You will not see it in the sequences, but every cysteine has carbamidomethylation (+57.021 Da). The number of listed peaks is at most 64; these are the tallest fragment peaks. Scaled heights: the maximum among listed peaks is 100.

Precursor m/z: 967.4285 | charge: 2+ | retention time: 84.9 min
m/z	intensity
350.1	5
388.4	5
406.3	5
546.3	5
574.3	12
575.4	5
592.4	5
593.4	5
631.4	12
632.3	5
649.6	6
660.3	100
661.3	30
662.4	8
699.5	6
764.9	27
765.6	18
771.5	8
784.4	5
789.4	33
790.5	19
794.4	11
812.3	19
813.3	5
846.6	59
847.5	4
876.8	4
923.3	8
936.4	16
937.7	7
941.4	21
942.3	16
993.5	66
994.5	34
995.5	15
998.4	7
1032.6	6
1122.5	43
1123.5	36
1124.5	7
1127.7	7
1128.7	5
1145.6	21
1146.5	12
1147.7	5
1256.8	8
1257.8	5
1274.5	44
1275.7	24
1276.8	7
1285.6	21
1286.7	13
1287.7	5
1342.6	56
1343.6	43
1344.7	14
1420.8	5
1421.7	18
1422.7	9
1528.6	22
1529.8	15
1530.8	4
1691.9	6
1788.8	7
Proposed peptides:
1. EIYWGYEGFEPSEAEK | high
Modifications: none | Calculated monoisotopic mass: 1932.8418 Da | Error: +0.3 ppm | Intensity explained: 81% | Backbone bonds with an ion: 9 of 15 | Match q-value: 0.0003 | Organism: Thermaerobacillus caldiproteolyticus | Stretches of unproven order: E1-I2, P11-K16
Interpreted peaks: y6 at 660.3; y7 +E at 789.4; y8 +F at 936.4; y9 +G at 993.5; y10 +E at 1122.5; y11 +Y at 1285.6; y12 +G at 1342.6; y13 +W at 1528.6; y13^2 at 764.9; y14^2 +Y at 846.6; b3 +EIY at 406.3; b4 +W at 592.4; b6 +GY at 812.3; b7 +E at 941.4; b8 +G at 998.4; b9 +F at 1145.6; b10 +E at 1274.5; y5-17 at 546.3; b4-18 at 574.3; b5-18 at 631.4; b6-18 at 794.4; b7-18 at 923.3; a6 at 784.4; b4-18 13C at 575.4; b5-18 13C at 632.3; y6 13C at 661.3; y7 13C at 790.5; b6 13C at 813.3; b7 13C at 942.3; y9 13C at 994.5; y10 13C at 1123.5; b9 13C at 1146.5; b10 13C at 1275.7; y11 13C at 1286.7; y12 13C at 1343.6; y13 13C at 1529.8

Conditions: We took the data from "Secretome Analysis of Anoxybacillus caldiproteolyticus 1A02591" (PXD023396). The sample was taken from Thermaerobacillus caldiproteolyticus. Conditions of this sample: strain: 1A02591; material: culture supernatant (secretome); medium: casein medium (0.3% casein, 0.2% yeast extract, artificial seawater, pH 7.5); time: 12 h growth at 55°C; extract: TCA/acetone precipitated proteins, trypsin digest; genome: JAEILW000000000. enzyme=trypsin. Spectra from LTQ Orbitrap Elite, fragmentation method CID. Fragments were measured at unit resolution, so match them within 0.5 m/z.